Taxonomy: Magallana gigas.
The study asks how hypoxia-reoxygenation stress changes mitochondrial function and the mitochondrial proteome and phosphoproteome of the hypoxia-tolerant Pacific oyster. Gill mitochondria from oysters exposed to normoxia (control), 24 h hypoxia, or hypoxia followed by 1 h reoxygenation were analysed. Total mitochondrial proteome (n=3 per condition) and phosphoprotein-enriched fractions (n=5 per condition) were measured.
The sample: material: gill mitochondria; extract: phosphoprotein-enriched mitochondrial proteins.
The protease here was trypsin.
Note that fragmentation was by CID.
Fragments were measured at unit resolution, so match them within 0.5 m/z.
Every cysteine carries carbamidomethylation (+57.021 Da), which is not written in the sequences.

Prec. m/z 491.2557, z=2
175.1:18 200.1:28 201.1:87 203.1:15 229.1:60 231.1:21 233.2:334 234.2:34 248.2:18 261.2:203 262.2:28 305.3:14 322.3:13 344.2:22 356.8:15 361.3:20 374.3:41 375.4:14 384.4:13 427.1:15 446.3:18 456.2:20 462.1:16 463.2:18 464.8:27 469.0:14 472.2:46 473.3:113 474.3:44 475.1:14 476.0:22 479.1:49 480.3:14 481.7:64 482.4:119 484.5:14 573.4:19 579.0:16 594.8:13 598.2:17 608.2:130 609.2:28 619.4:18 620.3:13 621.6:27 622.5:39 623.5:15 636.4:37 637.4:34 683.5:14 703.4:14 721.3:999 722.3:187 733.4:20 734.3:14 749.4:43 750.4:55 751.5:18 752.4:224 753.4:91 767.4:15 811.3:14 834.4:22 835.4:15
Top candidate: MEIYALNK (about even)
Fragment matches: a2 (233.2), y2 or b2 (261.2), prec-H2O++ (482.4), b5 or y5 (608.2), y6 or b6 (721.3)